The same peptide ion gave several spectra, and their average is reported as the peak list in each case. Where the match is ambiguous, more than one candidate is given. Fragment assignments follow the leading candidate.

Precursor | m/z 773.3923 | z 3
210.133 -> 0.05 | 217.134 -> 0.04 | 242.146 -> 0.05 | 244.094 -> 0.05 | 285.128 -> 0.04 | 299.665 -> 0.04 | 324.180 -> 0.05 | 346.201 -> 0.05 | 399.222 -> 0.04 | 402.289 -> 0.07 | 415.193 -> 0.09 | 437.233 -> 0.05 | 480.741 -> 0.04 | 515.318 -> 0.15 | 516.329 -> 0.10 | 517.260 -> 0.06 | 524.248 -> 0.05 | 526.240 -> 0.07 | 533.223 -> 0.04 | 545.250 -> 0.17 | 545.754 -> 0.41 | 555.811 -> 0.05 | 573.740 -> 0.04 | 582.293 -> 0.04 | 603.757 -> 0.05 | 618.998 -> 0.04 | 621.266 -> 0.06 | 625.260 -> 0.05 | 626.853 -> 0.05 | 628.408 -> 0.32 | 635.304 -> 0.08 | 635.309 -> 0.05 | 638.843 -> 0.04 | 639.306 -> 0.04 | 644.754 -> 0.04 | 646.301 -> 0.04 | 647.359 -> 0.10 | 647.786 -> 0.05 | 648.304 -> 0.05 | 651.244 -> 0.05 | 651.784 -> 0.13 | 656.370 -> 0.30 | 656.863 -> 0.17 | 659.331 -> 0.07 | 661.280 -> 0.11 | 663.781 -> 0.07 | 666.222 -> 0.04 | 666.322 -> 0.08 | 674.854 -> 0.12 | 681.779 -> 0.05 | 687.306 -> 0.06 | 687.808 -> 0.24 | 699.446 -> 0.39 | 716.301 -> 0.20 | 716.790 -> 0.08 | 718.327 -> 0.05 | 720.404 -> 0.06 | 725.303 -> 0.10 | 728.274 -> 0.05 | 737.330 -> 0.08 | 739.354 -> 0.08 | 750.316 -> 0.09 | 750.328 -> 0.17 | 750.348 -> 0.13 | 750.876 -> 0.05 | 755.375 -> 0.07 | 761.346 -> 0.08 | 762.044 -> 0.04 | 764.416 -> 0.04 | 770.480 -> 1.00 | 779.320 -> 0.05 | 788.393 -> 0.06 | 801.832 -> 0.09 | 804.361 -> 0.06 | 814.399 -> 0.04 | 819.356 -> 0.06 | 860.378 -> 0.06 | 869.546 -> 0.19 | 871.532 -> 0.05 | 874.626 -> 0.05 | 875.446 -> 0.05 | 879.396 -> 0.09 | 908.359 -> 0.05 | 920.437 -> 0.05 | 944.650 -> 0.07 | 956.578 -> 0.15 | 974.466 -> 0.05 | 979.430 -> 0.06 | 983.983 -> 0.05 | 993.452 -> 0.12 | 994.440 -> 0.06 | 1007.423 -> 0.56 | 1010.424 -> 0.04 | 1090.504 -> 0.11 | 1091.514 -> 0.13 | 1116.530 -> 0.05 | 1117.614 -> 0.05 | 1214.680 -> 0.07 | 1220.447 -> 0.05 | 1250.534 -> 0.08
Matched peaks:
- 515.318: y4
- 628.408: y5
- 699.446: y6
- 770.480: y7
- 869.546: y8
- 956.578: y9
- 1214.680: y12
- 656.370: y13++
- 635.304: b5
- 750.328: b6
- 1007.423: b9
- 681.779: b13++
- 725.303: b14++
- 555.811: y11-NH3++
- 647.359: y13-H2O++
- 860.378: b8-H2O
- 716.301: b14-H2O++
- 716.790: b14-NH3++
- 801.832: b16-NH3++
- 979.430: a9
- 242.146: int(VAA)
- 244.094: int(DGA)
- 516.329: y4 M+1
- 656.863: y13++ M+1
Putative peptide: VKEDYDGAEPSGNSVAAINLIR
Confidence: 0.90
Calculated mass: 2317.1550 Da | Share of listed intensity explained: 46% | Stretches of unproven order: V1-Y5, G7-E9, S11-N13, N19-R22

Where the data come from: The sample was obtained from Zea mays. Precursor fragmentation: CID.